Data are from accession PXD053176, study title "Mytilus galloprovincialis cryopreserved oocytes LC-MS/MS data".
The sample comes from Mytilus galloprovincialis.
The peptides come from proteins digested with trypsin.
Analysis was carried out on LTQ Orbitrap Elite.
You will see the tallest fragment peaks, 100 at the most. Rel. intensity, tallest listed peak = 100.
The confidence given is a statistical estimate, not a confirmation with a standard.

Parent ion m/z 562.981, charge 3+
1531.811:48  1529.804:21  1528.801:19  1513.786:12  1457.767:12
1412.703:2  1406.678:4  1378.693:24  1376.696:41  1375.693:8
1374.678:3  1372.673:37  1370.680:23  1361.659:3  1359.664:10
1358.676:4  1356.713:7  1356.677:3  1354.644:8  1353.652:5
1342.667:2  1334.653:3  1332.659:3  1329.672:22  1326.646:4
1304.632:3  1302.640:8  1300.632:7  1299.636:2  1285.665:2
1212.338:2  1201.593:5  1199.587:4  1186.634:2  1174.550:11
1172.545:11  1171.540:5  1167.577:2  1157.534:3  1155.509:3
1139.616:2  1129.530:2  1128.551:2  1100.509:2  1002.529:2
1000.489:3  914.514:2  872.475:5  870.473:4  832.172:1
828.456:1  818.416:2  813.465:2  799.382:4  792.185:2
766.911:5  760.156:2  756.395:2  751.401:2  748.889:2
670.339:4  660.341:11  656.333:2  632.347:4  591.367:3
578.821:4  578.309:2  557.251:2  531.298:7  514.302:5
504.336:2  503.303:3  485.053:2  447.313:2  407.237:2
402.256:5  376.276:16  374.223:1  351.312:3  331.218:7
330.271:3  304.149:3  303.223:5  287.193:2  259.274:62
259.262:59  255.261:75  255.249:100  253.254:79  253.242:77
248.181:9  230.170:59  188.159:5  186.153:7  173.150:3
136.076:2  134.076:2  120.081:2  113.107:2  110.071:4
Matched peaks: no assignments
Putative peptide: unidentified